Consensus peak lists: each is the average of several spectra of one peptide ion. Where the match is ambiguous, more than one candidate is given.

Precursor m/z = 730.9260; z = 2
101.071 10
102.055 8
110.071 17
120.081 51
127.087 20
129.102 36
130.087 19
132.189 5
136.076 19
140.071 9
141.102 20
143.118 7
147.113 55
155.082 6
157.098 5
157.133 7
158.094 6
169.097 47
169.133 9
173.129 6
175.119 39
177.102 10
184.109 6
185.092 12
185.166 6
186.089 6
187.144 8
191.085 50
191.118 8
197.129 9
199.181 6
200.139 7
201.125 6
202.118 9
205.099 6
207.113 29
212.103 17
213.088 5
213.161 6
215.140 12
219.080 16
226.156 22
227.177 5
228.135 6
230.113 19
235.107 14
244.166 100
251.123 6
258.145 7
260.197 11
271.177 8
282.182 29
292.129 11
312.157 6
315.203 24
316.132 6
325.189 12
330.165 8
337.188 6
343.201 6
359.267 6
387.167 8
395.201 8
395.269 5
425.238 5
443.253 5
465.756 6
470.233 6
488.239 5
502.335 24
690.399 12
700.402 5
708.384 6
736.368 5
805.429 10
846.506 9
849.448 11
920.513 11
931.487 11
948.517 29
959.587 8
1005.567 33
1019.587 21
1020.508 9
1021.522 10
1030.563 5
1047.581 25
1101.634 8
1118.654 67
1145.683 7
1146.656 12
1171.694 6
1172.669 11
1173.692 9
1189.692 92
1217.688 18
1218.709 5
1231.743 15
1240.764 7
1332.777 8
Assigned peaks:
ion	m/z
a1	101.07
y1	169.10
a2	202.12
b2-H2O	212.10
b2-NH3	213.09
b2	230.11
a3	315.20
b3-H2O	325.19
y3	337.19
b3	343.20
y9-H2O^2	465.76
y9-NH3	931.49
y9	948.52
y10	1005.57
y11-NH3	1101.63
y11	1118.65
y12	1231.74
y13	1332.78
Ranking:
#1 QTLLGNSLVVVAPK with a sodium ion in place of a proton (+21.982 Da) (unlocalised)	99%
Species: Escherichia coli

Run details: The sample was obtained from Escherichia coli. Fragmentation used: HCD.